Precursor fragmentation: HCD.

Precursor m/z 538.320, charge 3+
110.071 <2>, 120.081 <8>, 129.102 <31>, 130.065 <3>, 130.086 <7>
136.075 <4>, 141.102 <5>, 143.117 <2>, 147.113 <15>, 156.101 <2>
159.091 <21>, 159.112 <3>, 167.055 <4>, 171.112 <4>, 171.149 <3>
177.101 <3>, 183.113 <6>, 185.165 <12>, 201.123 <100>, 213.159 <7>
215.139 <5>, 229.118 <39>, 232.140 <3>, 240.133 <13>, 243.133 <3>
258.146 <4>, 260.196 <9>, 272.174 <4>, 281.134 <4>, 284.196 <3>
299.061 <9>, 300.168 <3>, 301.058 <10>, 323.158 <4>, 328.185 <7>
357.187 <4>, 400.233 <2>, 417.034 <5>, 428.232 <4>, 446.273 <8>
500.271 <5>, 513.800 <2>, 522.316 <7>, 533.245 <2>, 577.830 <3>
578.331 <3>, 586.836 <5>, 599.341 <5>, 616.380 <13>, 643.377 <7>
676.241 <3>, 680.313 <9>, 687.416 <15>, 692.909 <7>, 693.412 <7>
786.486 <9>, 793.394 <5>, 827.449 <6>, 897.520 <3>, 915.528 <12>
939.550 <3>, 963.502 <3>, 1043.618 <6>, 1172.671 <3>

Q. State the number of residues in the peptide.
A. Residues: 14.

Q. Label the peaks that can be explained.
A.
* 147.113 = y1
* 260.196 = y2
* 446.273 = y3
* 616.380 = y5
* 687.416 = y6
* 786.486 = y7
* 915.528 = y8
* 1043.618 = y9
* 522.316 = y9^2
* 1172.671 = y10
* 586.836 = y10^2
* 643.377 = y11^2
* 692.909 = y12^2
* 229.118 = b2
* 328.185 = b3
* 827.449 = b7
* 129.102 = y1-H2O
* 130.086 = y1-NH3
* 897.520 = y8-H2O
* 513.800 = y9-NH3^2
* 577.830 = y10-H2O^2
* 201.123 = a2
* 143.117 = int. VA-CO
* 171.112 = int. VA
* 185.165 = int. LV-CO
* 213.159 = int. LV
* 215.139 = int. LE-CO
* 240.133 = int. EK-H2O
* 243.133 = int. LE
* 258.146 = int. EK
* 272.174 = int. LW-CO
* 300.168 = int. LW
* 500.271 = int. LEKE
* 159.091 = imm. W
* 578.331 = y10-H2O^2+i
* 693.412 = y12^2+i

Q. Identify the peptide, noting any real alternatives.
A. DLVLEKEVAGLWIK
Confidence: 90%